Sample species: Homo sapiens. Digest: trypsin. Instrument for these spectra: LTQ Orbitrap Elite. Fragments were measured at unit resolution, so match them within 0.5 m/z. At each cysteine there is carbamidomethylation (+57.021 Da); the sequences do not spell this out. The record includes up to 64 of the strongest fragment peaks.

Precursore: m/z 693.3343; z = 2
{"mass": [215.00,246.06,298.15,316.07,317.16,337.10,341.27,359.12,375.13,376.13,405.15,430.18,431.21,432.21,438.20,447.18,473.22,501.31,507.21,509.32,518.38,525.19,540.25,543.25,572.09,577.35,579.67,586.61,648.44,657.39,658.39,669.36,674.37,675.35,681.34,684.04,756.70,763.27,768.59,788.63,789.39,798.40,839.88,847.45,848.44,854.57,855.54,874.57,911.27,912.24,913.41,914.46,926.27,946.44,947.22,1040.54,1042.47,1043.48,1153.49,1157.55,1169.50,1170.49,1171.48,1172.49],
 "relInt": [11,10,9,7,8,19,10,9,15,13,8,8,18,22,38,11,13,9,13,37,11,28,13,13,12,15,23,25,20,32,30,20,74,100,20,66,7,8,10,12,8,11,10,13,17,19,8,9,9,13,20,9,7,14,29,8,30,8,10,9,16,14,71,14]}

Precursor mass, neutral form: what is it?
The calculation (m/z − 1.00728) × 2 returns 1384.654 Da.

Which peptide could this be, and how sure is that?
TLEEDEEELFK[Label:2H(4)] (prob. 99%)

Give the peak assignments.
b2 = 215.00, y2 = 298.15, a3 = 316.07, b4 = 473.22, y4 = 540.25, y5 = 669.36, parent-H2O++ = 684.04, y6 = 798.40, y7 = 913.41, y7 iso1 = 914.46, y8 = 1042.47, y8 iso1 = 1043.48, y9-H2O = 1153.49, y9 = 1171.48, y9 iso1 = 1172.49